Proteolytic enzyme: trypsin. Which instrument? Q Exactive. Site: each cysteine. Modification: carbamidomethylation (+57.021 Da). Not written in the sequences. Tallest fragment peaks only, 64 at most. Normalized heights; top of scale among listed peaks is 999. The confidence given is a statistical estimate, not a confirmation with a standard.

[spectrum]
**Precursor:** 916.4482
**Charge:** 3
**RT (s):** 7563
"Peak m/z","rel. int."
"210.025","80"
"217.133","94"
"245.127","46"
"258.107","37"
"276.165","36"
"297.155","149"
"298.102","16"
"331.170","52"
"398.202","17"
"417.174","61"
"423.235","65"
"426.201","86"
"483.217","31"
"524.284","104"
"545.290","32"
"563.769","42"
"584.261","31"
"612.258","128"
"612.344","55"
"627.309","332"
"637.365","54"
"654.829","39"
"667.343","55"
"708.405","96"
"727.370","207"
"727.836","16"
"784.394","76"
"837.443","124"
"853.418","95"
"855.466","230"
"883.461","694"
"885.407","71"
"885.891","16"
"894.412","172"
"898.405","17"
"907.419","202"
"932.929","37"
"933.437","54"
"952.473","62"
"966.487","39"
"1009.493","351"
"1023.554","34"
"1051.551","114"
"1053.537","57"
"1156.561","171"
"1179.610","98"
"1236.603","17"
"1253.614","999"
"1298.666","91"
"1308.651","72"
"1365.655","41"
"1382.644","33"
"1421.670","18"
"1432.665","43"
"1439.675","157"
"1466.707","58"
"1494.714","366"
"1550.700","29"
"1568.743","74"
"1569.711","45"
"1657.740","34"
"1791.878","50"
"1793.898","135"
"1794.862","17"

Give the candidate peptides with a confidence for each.
- SSRPALN(deam)GVPAQEGEPFGDEALTFTR (99%)

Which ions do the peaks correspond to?
1253.614 -> y11 | 883.461 -> b9 | 1494.714 -> b15 | 1009.493 -> y9 | 627.309 -> y11^2+ | 855.466 -> a9 | 727.370 -> b7 | 1156.561 -> y10 | 1439.675 -> y13 | 297.155 -> internal PAQ | 612.258 -> internal PAQEGE | 837.443 -> y7 | 1051.551 -> b11 | 524.284 -> y4 | 1179.610 -> b12 | 708.405 -> y6 | 217.133 -> internal PF-CO | 426.201 -> internal PAQE | 784.394 -> b8 | 1308.651 -> b13 | 423.235 -> y3 | 952.473 -> y8 | 417.174 -> internal PFGD | 612.344 -> b6 | 637.365 -> y5 | 933.437 -> y17^2+ isotope | 331.170 -> b3 | 245.127 -> internal PF | 654.829 -> b13^2+ | 932.929 -> y17^2+ | 258.107 -> internal QE | 276.165 -> y2 | 1023.554 -> a11 | 1382.644 -> y12 | 483.217 -> internal PAQEG | 1550.700 -> y14-H2O | 1421.670 -> y13-H2O